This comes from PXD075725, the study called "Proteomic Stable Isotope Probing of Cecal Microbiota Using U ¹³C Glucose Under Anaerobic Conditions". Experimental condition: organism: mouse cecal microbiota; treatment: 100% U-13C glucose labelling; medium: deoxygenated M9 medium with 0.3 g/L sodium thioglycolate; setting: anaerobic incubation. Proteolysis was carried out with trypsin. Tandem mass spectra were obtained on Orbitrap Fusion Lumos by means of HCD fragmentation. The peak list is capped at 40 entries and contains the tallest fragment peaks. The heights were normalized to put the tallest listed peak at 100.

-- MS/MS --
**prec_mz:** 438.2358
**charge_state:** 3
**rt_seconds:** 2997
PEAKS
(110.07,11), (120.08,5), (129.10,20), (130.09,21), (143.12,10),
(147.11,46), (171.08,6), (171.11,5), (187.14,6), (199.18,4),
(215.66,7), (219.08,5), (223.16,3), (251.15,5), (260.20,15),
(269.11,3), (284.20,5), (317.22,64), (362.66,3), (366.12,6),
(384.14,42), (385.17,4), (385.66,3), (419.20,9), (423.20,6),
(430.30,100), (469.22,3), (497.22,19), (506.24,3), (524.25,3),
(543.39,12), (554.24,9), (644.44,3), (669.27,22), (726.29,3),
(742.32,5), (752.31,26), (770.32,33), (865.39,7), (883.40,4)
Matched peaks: 147.11 is y1; 260.20 is y2; 317.22 is y3; 430.30 is y4; 215.66 is y4++; 543.39 is y5; 644.44 is y6; 384.14 is b3; 497.22 is b4; 554.24 is b5; 669.27 is b6; 770.32 is b7; 385.66 is b7++; 883.40 is b8; 129.10 is y1-H2O; 130.09 is y1-NH3; 366.12 is b3-H2O; 752.31 is b7-H2O; 865.39 is b8-H2O; 219.08 is a2; 469.22 is a4; 742.32 is a7; 143.12 is int. IG-CO; 171.11 is int. IG; 223.16 is int. HI-CO; 251.15 is int. HI; 269.11 is int. MH; 284.20 is int. IIG; 423.20 is int. HIGD; 110.07 is immonium H
Putative IDs:
* DMHIGDTIIGIK	0.99
Molecular formula: C57H97N15O18S; Calculated mass: 1311.6857 Da; Precursor error: -0.1 ppm; Bond coverage: 9 of 11; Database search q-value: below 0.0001; Stretches of unproven order: D1-H3